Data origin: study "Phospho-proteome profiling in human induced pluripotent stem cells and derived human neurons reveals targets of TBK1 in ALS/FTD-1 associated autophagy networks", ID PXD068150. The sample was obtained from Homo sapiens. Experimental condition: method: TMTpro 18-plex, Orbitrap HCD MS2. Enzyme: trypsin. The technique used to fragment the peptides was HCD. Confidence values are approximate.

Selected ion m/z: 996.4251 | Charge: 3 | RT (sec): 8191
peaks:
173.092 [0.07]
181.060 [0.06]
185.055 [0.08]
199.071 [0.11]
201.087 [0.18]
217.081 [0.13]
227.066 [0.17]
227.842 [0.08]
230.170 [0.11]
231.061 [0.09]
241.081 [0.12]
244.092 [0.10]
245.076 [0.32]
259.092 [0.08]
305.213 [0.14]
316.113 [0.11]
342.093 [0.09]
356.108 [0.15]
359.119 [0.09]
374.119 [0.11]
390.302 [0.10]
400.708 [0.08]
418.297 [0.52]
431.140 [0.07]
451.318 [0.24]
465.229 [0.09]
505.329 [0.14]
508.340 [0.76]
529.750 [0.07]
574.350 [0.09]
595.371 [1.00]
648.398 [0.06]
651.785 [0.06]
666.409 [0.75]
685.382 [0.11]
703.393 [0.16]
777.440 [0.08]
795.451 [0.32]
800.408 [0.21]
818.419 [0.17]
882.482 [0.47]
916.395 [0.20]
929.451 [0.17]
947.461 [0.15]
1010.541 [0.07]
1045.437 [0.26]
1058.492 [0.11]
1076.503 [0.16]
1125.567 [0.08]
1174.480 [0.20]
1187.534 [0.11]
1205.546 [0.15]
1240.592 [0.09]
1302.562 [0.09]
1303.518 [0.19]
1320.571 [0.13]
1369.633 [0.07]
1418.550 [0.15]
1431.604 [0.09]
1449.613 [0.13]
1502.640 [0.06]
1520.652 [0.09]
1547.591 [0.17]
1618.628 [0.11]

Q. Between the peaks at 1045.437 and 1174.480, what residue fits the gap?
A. Gap: 129.043 | Match: glutamate (E) | Residue mass: 129.043

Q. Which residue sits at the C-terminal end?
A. Residue: lysine (K).

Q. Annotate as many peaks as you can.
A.
  595.371 y3
  508.340 y2
  666.409 y4
  418.297 b1
  882.482 y6
  245.076 internal ED
  795.451 y5
  1045.437 b6
  451.318 y1
  1174.480 b7
  916.395 b5
  1303.518 b8
  201.087 internal EA
  1547.591 b10
  818.419 b5-H3PO4
  227.066 internal ED-H2O
  703.393 b4-H3PO4
  1076.503 b7-H3PO4
  947.461 b6-H3PO4
  356.108 internal EDE-H2O
  1205.546 b8-H3PO4
  1418.550 b9
  305.213 whole tag
  505.329 b2
  1449.613 b10-H3PO4
  217.081 internal SE
  1320.571 b9-H3PO4
  241.081 internal EE-H2O
  374.119 internal EDE
  199.071 internal SE-H2O
  316.113 internal DEA
  1618.628 b11
  390.302 a1
  244.092 internal DQ
  1240.592 y9
  574.350 b3-H3PO4
  1520.652 b11-H3PO4
  359.119 internal DDQ
  231.061 internal DD
  1125.567 y8
  777.440 y5-H2O
  259.092 internal EE
  1369.633 y10
  173.092 internal EA-CO
  1010.541 y7
  431.140 internal AEDD
  648.398 y4-H2O

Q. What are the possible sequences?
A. (+304.21)-LSS(+79.97)EDEEEDEAEDDQSEASGK(+304.21)
Probability correct: 98%

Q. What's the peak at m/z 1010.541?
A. m/z 1010.541 is identified as y7, representing the last 7 residues (QSEASGK), charge 1+.

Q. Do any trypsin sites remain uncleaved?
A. None were missed.